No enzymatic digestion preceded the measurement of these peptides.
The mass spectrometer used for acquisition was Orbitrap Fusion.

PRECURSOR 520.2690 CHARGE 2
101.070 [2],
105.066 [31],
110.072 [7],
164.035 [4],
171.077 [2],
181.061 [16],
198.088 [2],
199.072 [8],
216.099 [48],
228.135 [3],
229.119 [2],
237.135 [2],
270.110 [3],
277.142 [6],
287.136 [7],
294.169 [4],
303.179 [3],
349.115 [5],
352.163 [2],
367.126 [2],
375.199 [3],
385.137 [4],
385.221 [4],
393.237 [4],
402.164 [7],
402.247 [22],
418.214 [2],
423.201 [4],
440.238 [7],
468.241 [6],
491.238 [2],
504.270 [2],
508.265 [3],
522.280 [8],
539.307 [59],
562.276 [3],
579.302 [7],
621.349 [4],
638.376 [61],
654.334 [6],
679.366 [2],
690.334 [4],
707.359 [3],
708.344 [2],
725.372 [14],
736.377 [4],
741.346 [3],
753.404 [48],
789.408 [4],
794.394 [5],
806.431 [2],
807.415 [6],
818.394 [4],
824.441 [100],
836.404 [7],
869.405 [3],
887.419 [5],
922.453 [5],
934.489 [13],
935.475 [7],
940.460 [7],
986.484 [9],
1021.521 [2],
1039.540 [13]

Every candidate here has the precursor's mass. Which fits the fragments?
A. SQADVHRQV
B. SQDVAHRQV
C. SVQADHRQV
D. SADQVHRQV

Option A. Matched b and y ions by option: 10 for A, 6 for B, 6 for C and 6 for D.

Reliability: confident
Peak labels:
- y3, 402.247
- y4, 539.307
- y5, 638.376
- y6, 753.404
- y7, 824.441
- b2, 216.099
- b3, 287.136
- b4, 402.164
- b7, 794.394
- b8, 922.453
- y2-H2O, 228.135
- y2-NH3, 229.119
- y3-NH3, 385.221
- y4-NH3, 522.280
- y5-NH3, 621.349
- y6-NH3, 736.377
- y7-H2O, 806.431
- y7-NH3, 807.415
- y8-H2O, 934.489
- y8-NH3, 935.475
- y8-NH3²⁺, 468.241
- b2-H2O, 198.088
- b2-NH3, 199.072
- b3-NH3, 270.110
- b4-NH3, 385.137
- int(VH), 237.135
- int(HR), 294.169
- int(DVH), 352.163
- int(VHR), 393.237
- int(ADVH), 423.201
- int(DVHR), 508.265
- immonium Q, 101.070
- immonium H, 110.072